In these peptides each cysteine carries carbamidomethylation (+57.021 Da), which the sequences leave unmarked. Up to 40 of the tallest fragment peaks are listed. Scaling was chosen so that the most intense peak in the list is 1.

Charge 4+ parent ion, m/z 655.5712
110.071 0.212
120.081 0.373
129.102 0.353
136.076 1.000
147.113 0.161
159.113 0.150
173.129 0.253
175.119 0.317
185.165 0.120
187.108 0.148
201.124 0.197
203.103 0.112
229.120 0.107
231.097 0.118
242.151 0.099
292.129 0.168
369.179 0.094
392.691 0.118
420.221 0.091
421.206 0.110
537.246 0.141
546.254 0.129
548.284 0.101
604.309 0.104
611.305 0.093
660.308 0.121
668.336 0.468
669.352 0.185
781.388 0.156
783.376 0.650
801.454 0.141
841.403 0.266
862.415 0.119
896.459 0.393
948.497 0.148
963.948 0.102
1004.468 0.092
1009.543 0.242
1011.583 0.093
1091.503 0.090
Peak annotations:
mz,ion
175.119,y1
783.376,y7
896.459,y8
1009.543,y9
392.691,b6++
841.403,b7
421.206,b7++
1004.468,b8
1091.503,b9
546.254,b9++
660.308,b11++
862.415,b14++
537.246,b9-H2O++
159.113,internal SV-CO
187.108,internal SV
201.124,internal VE-CO
229.120,internal VE
242.151,internal LQ
292.129,internal YQ
110.071,immonium H
136.076,immonium Y
Putative peptide: CERPLQGYSVEYQLLN(+0.98)GGELHR
P(correct): 0.75

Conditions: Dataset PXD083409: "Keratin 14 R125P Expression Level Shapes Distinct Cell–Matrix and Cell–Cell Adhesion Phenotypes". The sample originates from Homo sapiens. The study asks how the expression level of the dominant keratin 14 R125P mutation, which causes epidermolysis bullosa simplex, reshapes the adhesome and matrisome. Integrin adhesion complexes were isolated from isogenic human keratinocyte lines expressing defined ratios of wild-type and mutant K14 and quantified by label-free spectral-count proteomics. The sample: material: integrin adhesion complexes from keratinocytes; time: 72 h culture; extract: DTBP-crosslinked integrin adhesion complex isolation, in-gel trypsin digestion. The peptides result from digestion with trypsin. Spectrometer: Q Exactive HF.